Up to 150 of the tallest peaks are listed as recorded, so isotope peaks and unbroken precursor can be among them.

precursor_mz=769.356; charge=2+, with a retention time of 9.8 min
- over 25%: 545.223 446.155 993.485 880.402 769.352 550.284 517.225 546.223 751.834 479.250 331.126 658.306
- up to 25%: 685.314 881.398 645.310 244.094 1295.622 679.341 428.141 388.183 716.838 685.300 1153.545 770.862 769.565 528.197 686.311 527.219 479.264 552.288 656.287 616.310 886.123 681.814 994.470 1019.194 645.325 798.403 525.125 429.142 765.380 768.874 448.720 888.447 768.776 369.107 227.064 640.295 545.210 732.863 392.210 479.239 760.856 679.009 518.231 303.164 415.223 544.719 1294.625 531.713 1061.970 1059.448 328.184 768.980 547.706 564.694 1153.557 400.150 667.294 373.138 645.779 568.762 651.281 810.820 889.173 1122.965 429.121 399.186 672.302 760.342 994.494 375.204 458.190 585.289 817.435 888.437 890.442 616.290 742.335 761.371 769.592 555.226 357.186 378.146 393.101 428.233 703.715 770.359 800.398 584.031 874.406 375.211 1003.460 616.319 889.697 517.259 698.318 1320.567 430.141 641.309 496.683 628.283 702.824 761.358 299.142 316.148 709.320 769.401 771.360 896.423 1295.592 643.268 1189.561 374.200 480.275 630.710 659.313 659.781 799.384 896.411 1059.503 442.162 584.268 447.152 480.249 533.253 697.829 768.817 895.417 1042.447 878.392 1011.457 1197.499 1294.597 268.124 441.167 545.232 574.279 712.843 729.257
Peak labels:
392.210	y4
479.250	y5
550.284	y6
765.380	y8
880.402	y9
993.485	y10
1294.625	y13
244.094	b2
331.126	b3
446.155	b4
545.223	b5
658.306	b6
1059.448	b10
716.838	b14²⁺
374.200	y4-H2O
533.253	y6-NH3
1189.561	y12-H2O
702.824	y14-H2O²⁺
227.064	b2-NH3
428.141	b4-H2O
429.121	b4-NH3
527.219	b5-H2O
528.197	b5-NH3
640.295	b6-H2O
1042.447	b10-NH3
672.302	b13-H2O²⁺
517.225	a5
760.342	prec-H2O²⁺
760.856	prec-NH3²⁺
769.352	prec²⁺
415.223	int. SDVI
480.249	y5+i
518.231	a5+i
546.223	b5+i
659.313	b6+i
761.358	prec-NH3²⁺+i
881.398	y9+i
994.494	y10+i
Peptide: DQSDVIDSQASSKAS
ID confidence: 99%
Modified residues: none | Intensity explained: 46% | Cleavages seen: 10 of 14 | Protein match: Osteopontin (Spp1, P10923) | Location: 236-250 | Precursor neutral mass: 1536.697 Da | Order not shown by the fragments: D1-Q2, S8-Q9, S12-A14

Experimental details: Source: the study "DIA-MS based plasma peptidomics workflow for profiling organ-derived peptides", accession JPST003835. Sample organism: Mus musculus. Recorded for this sample: material: plasma; extract: endogenous peptide extract. Protease: none. MS instrument: timsTOF HT.